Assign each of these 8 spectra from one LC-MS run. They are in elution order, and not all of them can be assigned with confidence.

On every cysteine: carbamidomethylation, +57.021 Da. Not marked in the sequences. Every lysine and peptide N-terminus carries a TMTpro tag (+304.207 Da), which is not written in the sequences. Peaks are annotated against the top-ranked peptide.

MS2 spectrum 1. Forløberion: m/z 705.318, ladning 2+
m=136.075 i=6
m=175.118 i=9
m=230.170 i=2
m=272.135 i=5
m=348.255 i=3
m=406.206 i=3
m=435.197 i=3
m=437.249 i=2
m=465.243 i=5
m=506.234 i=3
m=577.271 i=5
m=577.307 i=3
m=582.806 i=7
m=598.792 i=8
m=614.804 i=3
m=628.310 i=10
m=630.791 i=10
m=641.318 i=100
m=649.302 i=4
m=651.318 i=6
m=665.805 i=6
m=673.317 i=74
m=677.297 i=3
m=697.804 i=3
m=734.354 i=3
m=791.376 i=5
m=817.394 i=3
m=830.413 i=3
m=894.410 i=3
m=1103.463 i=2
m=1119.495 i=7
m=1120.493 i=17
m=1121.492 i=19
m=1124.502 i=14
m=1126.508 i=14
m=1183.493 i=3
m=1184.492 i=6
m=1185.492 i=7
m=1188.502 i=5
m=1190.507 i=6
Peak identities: precursor-CH4SO²⁺ 673.317 | b6 1121.492 | y1 175.118 | y5 651.318 | imm. Y 136.075 | b1 465.243 | y2-NH3 272.135 | y3-NH3 435.197 | y6-CH4SO 734.354 | b5-CH4SO 894.410 | a1 437.249 | b6-H2O 1103.463
Assignment: CM(+15.99)M(+15.99)AQYNR (confidence 0.90)
Chemical formula: C50[13C]7H93N15[15N]2O18S3 | Share of listed intensity explained: 35% | Bond coverage: 4 of 7 | Taxon: Homo sapiens | Neutral mass: 1408.621 Da | Residues the ladder does not order: A4-Y6

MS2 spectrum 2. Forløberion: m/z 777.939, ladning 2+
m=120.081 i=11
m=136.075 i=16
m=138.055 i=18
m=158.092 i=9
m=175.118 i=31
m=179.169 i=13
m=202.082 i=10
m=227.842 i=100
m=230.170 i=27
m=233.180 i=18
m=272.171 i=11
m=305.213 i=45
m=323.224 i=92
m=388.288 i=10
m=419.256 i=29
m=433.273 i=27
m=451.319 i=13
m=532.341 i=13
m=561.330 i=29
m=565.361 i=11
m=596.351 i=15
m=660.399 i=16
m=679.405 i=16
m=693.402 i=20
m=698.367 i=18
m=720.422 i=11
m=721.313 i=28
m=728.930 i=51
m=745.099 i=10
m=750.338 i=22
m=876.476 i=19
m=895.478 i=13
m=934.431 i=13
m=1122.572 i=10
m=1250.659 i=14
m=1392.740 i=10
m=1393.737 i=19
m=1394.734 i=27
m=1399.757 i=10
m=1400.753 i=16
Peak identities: whole tag 305.213 | b1 419.256 | b5 876.476 | y3 679.405 | b3 660.399 | b2 532.341 | y1 451.319 | y5 895.478 | y2 565.361
Assignment: NIQTDNNK (confidence 0.90)
Chemical formula: C53[13C]14H113N15[15N]4O22 | Share of listed intensity explained: 20% | Bond coverage: 6 of 7 | Taxon: Homo sapiens | Neutral mass: 1553.863 Da | Residues the ladder does not order: T4-D5

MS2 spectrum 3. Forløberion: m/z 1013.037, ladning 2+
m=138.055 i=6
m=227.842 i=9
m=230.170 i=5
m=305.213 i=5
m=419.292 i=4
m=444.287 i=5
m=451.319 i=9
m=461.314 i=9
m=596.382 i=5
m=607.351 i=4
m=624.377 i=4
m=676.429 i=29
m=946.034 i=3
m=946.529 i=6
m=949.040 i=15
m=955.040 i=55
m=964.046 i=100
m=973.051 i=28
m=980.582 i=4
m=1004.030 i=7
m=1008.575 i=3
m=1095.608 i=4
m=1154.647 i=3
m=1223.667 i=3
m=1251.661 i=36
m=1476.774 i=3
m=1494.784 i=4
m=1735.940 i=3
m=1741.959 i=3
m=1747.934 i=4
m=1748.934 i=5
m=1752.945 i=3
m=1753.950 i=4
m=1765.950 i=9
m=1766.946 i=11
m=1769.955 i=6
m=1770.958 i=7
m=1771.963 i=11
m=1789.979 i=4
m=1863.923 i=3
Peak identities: precursor-H3PO4²⁺ 964.046 | b9-H3PO4 1251.661 | y3 676.429 | b1 461.314 | y1 451.319 | precursor-H2O²⁺ 1004.030 | whole tag 305.213 | a2 596.382 | a6 980.582 | b2 624.377 | b2-NH3 607.351 | b7 1095.608 | b6 1008.575 | b11-H3PO4 1476.774
Assignment: RYPSSISSS(+79.97)PQK (confidence 0.85); RYPSSISS(+79.97)SPQK (confidence 0.15)
Chemical formula: C73[13C]14H144N19[15N]4O29P | Share of listed intensity explained: 51% | Bond coverage: 6 of 11 | Taxon: Homo sapiens | Neutral mass: 2024.059 Da | Residues the ladder does not order: P3-I6, S8-S9, P10-Q11

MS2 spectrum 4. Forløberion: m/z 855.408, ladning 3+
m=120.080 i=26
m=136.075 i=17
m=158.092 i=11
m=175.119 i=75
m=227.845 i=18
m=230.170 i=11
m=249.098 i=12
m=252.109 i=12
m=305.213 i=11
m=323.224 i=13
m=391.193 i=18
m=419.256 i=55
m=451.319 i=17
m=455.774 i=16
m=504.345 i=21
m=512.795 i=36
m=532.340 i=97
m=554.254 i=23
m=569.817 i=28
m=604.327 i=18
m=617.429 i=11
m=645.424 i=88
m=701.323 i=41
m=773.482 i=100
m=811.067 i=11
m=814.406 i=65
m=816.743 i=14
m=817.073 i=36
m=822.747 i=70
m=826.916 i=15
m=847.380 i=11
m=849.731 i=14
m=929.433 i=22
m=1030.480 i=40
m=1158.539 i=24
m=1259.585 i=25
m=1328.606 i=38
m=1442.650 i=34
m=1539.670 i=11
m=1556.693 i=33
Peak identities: b4 773.482 | b2 532.340 | b3 645.424 | y1 175.119 | precursor-H3PO4³⁺ 822.747 | y6 814.406 | b1 419.256 | y5 701.323 | y8 1030.480 | y11-H3PO4 1328.606 | b6²⁺ 512.795 | y12-H3PO4 1442.650 | y13-H3PO4 1556.693 | b7²⁺ 569.817 | imm. F 120.080 | y10 1259.585 | y9 1158.539 | y4 554.254 | y7 929.433 | a2 504.345 | y3 391.193 | b8-H3PO4²⁺ 604.327 | imm. Y 136.075 | b5²⁺ 455.774 | b12-H3PO4²⁺ 826.916 | precursor-NH3³⁺ 849.731 | internal HN 252.109 | a3 617.429 | y14-H3PO4²⁺ 847.380 | y1-NH3 158.092 | whole tag 305.213
Assignment: NLIQHNNS(+79.97)TQTDIFYTDR (confidence 0.98)
Chemical formula: C101[13C]7H168N29[15N]2O39P | Share of listed intensity explained: 88% | Bond coverage: 16 of 17 | Taxon: Homo sapiens | Neutral mass: 2563.202 Da | Residues the ladder does not order: T16-D17

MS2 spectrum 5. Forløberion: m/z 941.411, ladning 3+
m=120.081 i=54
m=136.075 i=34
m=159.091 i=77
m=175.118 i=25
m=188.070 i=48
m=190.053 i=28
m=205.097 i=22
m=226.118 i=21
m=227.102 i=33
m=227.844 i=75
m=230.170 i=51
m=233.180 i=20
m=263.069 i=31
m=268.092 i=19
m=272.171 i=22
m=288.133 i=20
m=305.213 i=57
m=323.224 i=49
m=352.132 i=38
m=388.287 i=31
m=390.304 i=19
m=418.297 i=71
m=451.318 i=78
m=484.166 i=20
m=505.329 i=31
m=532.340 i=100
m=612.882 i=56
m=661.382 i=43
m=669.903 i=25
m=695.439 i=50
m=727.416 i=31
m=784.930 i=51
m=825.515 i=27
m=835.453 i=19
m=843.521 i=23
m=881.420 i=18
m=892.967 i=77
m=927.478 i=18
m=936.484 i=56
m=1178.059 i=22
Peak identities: b2 532.340 | imm. W 159.091 | b10²⁺ 892.967 | b1 418.297 | whole tag 305.213 | b11²⁺ 936.484 | b5²⁺ 612.882 | b8²⁺ 784.930 | y2 352.132 | imm. Y 136.075 | b7²⁺ 727.416 | internal DM(+15.99) 263.069 | b6²⁺ 669.903 | y1 205.097 | y2-CH4SO 288.133 | a1 390.304 | b9²⁺ 835.453 | b11-H2O²⁺ 927.478
Assignment: LNPYKNDDTDSTS(+79.97)TDDM(+15.99)W (confidence 0.35); LNPYKNDDTDS(+79.97)TSTDDM(+15.99)W (confidence 0.20); LNPYKNDDTDSTST(+79.97)DDM(+15.99)W (confidence 0.20); LNPYKNDDTDST(+79.97)STDDM(+15.99)W (confidence 0.15)
Taxon: Homo sapiens | Neutral mass: 2821.211 Da

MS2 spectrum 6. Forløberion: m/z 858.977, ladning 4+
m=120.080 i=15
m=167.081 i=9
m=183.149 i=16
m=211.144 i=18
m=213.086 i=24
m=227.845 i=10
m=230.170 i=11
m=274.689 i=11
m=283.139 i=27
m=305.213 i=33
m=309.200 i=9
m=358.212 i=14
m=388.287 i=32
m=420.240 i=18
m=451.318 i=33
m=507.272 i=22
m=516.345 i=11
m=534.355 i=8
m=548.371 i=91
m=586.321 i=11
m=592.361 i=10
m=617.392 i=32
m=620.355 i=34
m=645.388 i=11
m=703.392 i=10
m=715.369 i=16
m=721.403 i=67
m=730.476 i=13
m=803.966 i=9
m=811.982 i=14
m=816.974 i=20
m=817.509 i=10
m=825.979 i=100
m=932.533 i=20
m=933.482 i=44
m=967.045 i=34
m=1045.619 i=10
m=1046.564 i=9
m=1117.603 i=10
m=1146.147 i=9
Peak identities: b10²⁺ 825.979 | y2 548.371 | b4 721.403 | b6 933.482 | b3 620.355 | b13²⁺ 967.045 | y1 451.318 | whole tag 305.213 | y3-H3PO4 617.392 | internal PGQ 283.139 | internal PD 213.086 | b2 507.272 | b10-H2O²⁺ 816.974 | y6-H3PO4 932.533 | internal PL 211.144 | b1 420.240 | y3 715.369 | internal PL-CO 183.149 | imm. F 120.080 | internal PLF 358.212 | y4-H3PO4 730.476 | internal PLFLD 586.321 | y2²⁺ 274.689 | internal TK-H2O 516.345 | b8 1117.603 | a3 592.361 | y7-H3PO4 1045.619 | b4-H2O 703.392 | y5-H3PO4 817.509 | b7 1046.564 | y3-H3PO4²⁺ 309.200 | internal TK 534.355
Assignment: DSITPDIATKPGQPLFLDSIS(+79.97)PK (confidence 0.99)
Chemical formula: C134[13C]21H254N29[15N]6O48P | Share of listed intensity explained: 88% | Bond coverage: 12 of 22 | Taxon: Homo sapiens | Neutral mass: 3431.879 Da | Residues the ladder does not order: P5-D6, T9-K10, P11-Q13, P14-I20

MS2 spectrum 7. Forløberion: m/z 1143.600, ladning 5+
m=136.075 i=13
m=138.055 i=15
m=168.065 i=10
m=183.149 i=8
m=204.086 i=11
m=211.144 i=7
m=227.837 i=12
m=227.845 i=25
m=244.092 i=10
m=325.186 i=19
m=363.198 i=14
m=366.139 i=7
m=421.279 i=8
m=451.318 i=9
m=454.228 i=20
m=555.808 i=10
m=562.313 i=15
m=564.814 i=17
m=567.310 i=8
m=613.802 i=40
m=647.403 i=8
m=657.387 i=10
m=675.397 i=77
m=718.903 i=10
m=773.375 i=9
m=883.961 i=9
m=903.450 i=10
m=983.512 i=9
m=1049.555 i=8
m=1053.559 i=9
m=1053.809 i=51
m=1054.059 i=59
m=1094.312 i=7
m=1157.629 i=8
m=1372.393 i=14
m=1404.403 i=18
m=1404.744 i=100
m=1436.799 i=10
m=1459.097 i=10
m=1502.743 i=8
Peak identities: y30³⁺ 1404.744 | b4-H3PO4 675.397 | internal PLNE 454.228 | internal PLN 325.186 | b3-H3PO4 562.313 | y3 363.198 | y29³⁺ 1372.393 | imm. Y 136.075 | y8 903.450 | y10²⁺ 718.903 | y10 1436.799 | internal NE 244.092 | y31³⁺ 1459.097 | b4 773.375 | y14²⁺ 883.961 | b6 983.512 | y16²⁺ 1157.629 | internal IP-CO 183.149 | internal PPLI 421.279 | b10 1502.743 | internal PLNEL 567.310 | internal IP 211.144
Assignment: TSS(+79.97)IPLNELYPPLINLWEGDSEKDKDGSADTKPTQVDTSR (confidence 0.45); TS(+79.97)SIPLNELYPPLINLWEGDSEKDKDGSADTKPTQVDTSR (confidence 0.40); T(+79.97)SSIPLNELYPPLINLWEGDSEKDKDGSADTKPTQVDTSR (confidence 0.05)
Taxon: Homo sapiens | Neutral mass: 5712.964 Da

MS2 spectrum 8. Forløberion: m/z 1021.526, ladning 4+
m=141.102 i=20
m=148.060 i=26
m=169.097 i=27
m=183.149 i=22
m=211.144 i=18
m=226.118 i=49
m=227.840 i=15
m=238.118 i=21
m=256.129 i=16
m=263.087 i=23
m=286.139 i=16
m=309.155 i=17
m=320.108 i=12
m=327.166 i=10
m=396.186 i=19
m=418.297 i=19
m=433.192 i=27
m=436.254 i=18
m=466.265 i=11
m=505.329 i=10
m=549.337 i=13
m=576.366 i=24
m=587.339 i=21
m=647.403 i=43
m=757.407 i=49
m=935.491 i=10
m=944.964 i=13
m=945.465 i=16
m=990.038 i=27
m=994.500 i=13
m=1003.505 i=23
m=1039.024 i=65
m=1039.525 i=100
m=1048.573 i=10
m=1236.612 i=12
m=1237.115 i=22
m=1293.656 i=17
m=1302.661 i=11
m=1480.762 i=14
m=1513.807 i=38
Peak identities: b17²⁺ M+1 1039.525 | b17²⁺ 1039.024 | internal PQ 226.118 | b12-H3PO4²⁺ 757.407 | b4 647.403 | b12-H3PO4 1513.807 | b17-H3PO4²⁺ 990.038 | y4 433.192 | internal AP 169.097 | y1 148.060 | b3 576.366 | y2 263.087 | b16²⁺ 1003.505 | b22-NH3²⁺ 1237.115 | internal LP-CO 183.149 | internal PAS-H2O 238.118 | b8²⁺ 587.339 | internal AP-CO 141.102 | b1 418.297 | internal LP 211.144 | internal LPQP 436.254 | b23-NH3²⁺ 1293.656 | b15-NH3²⁺ 945.465 | internal LGD 286.139 | internal PAS 256.129 | y14 1480.762 | internal PQPIL 549.337 | b15-H2O²⁺ 944.964 | b16-H2O²⁺ 994.500 | y3 320.108 | b22-H2O²⁺ 1236.612 | internal PPTVA 466.265 | internal SAAP 327.166 | b2 505.329
Assignment: LSAAPCIRPSSS(+79.97)PPTVAPASASLPQPILSNQGILGDE (confidence 0.60); LSAAPCIRPSS(+79.97)SPPTVAPASASLPQPILSNQGILGDE (confidence 0.15); LSAAPCIRPS(+79.97)SSPPTVAPASASLPQPILSNQGILGDE (confidence 0.15)
Taxon: Homo sapiens | Neutral mass: 4082.075 Da

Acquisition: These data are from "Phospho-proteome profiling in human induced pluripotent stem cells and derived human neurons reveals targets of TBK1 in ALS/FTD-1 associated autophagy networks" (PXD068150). Sample organism: Homo sapiens. Conditions of this sample: method: TMTpro 18-plex, Orbitrap HCD MS2. The digest was prepared with trypsin. The fragmentation method was HCD.